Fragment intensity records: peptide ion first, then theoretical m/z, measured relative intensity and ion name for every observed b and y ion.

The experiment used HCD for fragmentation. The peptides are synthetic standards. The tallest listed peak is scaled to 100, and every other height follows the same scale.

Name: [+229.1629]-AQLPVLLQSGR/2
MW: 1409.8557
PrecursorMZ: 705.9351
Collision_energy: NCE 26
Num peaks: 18
175.1190 10 y1
232.1404 1 y2
301.2073 36 b1
319.1725 5 y3
429.2659 45 b2
447.2310 5 y4
542.3500 73 b3
560.3151 7 y5
639.4027 2 b4
673.3992 8 y6
738.4711 24 b5
772.4676 3 y7
851.5552 27 b6
869.5203 100 y8
964.6393 19 b7
982.6044 24 y9
1092.6979 11 b8
1110.6630 34 y10

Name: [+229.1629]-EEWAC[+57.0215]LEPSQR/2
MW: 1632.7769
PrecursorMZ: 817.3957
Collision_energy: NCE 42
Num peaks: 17
175.1190 60 y1
303.1775 11 y2
359.2128 60 b1
390.2096 4 y3
487.2623 100 y4
488.2554 91 b2
616.3049 8 y5
674.3347 36 b3
729.3890 5 y6
745.3718 38 b4
889.4196 5 y7
905.4025 25 b5
960.4567 6 y8
1018.4865 4 b6
1146.5360 5 y9
1147.5292 6 b7
1275.5786 4 y10

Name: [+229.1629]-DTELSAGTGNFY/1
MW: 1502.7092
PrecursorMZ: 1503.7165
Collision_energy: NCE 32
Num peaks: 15
329.1496 2 y2
345.1971 22 b1
446.2448 14 b2
575.2874 93 b3
658.2831 2 y6
688.3715 80 b4
729.3203 1 y7
775.4035 100 b5
846.4406 56 b6
903.4621 49 b7
929.4363 1 y9
1004.5098 32 b8
1061.5312 21 b9
1175.5742 55 b10
1322.6426 22 b11

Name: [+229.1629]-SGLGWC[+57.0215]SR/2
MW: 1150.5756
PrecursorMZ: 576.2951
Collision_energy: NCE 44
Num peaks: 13
175.1190 88 y1
262.1510 19 y2
317.2022 20 b1
374.2237 35 b2
422.1816 9 y3
487.3078 40 b3
544.3292 100 b4
608.2609 5 y4
665.2824 14 y5
730.4086 20 b5
778.3665 3 y6
835.3879 16 y7
890.4392 8 b6

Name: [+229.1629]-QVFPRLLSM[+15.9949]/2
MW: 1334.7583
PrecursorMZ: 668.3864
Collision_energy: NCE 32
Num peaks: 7
253.0853 50 y2
358.2288 100 b1
429.2634 50 b5(2+)
457.2972 50 b2
542.3475 25 b7(2+)
585.8635 75 b8(2+)
604.3656 100 b3

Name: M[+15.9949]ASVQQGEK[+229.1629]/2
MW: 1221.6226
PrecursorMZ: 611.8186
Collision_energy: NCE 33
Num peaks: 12
219.0798 93 b2
306.1118 27 b3
345.7028 5 y4(2+)
376.2757 43 y1
409.7321 8 y5(2+)
505.3183 20 y2
533.2388 9 b5
562.3398 100 y3
690.3984 60 y4
818.4570 44 y5
917.5254 11 y6
1004.5574 7 y7

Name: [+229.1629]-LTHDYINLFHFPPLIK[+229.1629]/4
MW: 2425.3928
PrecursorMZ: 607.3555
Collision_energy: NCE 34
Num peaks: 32
291.1841 8 b3(2+)
343.2543 3 b1
348.6975 47 b4(2+)
350.2520 28 y4(2+)
376.2757 34 y1
398.7783 98 y5(2+)
430.2292 28 b5(2+)
444.3019 9 b2
486.7712 14 b6(2+)
489.3598 43 y2
495.2680 15 b10(3+)
543.7927 100 b7(2+)
544.2908 51 b11(3+)
576.6417 1 b12(3+)
581.3608 4 b3
600.3347 71 b8(2+)
602.4438 23 y3
673.8690 14 b9(2+)
696.3878 14 b4
699.4966 58 y4
727.9397 2 y10(2+)
742.3984 16 b10(2+)
796.5494 59 y5
815.9326 4 b11(2+)
859.4511 7 b5
923.5269 1 y13(2+)
943.6178 6 y6
972.5352 7 b6
1080.6768 2 y7
1086.5781 7 b7
1199.6622 10 b8
1346.7306 23 b9

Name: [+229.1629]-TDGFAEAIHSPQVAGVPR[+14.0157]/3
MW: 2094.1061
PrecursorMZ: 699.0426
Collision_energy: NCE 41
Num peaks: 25
189.1346 18 y1
286.1874 25 y2
331.2179 9 b1
385.2558 3 y3
419.2507 2 y8(2+)
442.2773 15 y4
446.2448 38 b2
503.2663 20 b3
513.3143 28 y5
586.3009 4 b9(2+)
612.3828 31 y6
623.3568 5 y12(2+)
629.8169 4 b10(2+)
650.3347 50 b4
678.3433 2 b11(2+)
721.3718 52 b5
740.4413 10 y7
742.3726 2 b12(2+)
837.4941 76 y8
850.4144 100 b6
921.4515 98 b7
924.5261 31 y9
1034.5356 30 b8
1061.5851 9 y10
1171.5945 2 b9